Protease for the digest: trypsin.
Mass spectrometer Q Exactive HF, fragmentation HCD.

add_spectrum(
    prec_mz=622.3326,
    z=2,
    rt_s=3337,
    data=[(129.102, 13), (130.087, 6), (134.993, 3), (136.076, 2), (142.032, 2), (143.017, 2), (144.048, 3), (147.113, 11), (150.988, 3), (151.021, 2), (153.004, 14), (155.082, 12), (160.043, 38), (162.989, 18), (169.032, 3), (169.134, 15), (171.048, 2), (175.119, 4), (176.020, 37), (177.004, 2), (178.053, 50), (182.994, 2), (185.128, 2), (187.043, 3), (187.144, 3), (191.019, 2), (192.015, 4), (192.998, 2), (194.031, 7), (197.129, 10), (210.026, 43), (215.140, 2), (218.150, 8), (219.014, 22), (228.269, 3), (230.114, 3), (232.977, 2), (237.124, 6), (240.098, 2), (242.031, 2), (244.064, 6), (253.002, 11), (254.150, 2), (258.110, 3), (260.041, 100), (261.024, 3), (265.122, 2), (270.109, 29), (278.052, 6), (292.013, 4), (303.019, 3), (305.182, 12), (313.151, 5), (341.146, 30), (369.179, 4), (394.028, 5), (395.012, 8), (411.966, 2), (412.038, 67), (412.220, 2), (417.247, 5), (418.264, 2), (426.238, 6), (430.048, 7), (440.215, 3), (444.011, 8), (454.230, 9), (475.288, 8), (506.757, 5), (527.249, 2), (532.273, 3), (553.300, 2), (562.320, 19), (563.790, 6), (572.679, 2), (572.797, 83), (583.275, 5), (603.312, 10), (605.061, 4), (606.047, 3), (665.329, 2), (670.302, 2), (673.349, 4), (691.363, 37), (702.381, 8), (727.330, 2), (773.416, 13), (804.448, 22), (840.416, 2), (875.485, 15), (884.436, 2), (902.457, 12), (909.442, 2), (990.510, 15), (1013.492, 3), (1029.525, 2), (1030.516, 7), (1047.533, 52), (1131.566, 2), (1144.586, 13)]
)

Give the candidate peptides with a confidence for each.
{"VPGDAIESGLSAK": "99%"}

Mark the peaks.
{"y1-H2O": 129.102, "y1-NH3": 130.087, "y1": 147.113, "a2": 169.134, "b2": 197.129, "y2": 218.150, "b3": 254.150, "PGD internal": 270.109, "y3": 305.182, "PGDA internal": 341.146, "b4": 369.179, "a5": 412.220, "y4": 418.264, "b5": 440.215, "PGDAI internal": 454.230, "y5": 475.288, "b6": 553.300, "y6": 562.320, "y12-H2O 2+": 563.790, "y12 2+": 572.797, "PGDAIE internal": 583.275, "y7-H2O": 673.349, "y7": 691.363, "y8": 804.448, "y9": 875.485, "y10": 990.510, "y11-H2O": 1029.525, "y11": 1047.533, "y12": 1144.586}
Further peaks fit a co-eluting peptide: LTQEAVADLER/2 at m/z 622.83, with y1 175.119, b2 215.140, y3 417.247, y4 532.273, y5 603.312, y6 702.381, y7 773.416, y8 902.457, y9 1030.516, y10 1131.566